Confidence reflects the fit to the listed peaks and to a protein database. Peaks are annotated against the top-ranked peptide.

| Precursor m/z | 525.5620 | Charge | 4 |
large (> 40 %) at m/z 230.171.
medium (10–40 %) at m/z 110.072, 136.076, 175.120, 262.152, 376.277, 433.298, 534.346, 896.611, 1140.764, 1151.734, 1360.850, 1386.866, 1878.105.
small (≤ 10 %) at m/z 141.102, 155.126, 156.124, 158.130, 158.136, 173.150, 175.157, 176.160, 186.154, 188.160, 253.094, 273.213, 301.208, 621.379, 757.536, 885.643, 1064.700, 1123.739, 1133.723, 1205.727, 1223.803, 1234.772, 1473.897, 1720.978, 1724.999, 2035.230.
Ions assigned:
mz,ion
376.277,y1
433.298,y2
534.346,y3
621.379,y4
301.208,b1
757.536,b3
896.611,b4-NH3
1064.700,b6-NH3
1151.734,b7-NH3
273.213,a1
136.076,imm. Y
230.171,tag ion
Assignment: (+229.16)-AVK(+229.16)RPASM(+15.99)YSTGK(+229.16)
Certainty: firm
PTMs: a TMT 6/10/11-plex tag on the N-terminus, a TMT 6/10/11-plex tag on K3, oxidation on M8 and a TMT 6/10/11-plex tag on K13
Calculated mass: 2098.2177 Da
Cleavages seen: 6 of 12
Protein: Tripartite motif-containing protein 2 (TRIM2, Q9C040)
Location: 450-462
Protein's organism: Homo sapiens
Stretches of unproven order: V2-K3, R4-Y9

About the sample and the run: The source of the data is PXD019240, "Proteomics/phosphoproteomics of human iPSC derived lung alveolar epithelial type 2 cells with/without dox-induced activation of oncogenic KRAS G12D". Origin (species): Homo sapiens. Sample details: strain: iPSC line with NKX2-1 GFP and SFTPC tdTomato reporters; material: iPSC-derived alveolar epithelial type 2 cells; genotype: doxycycline-inducible KRAS G12D in AAVS1; extract: whole proteome; tmt mix: doxycycline vs vehicle. The protease used was trypsin. Tandem mass spectra were obtained on Q Exactive HF-X. These are deconvoluted peaks, so an ion of higher charge, the precursor included, can appear at its 1+ m/z.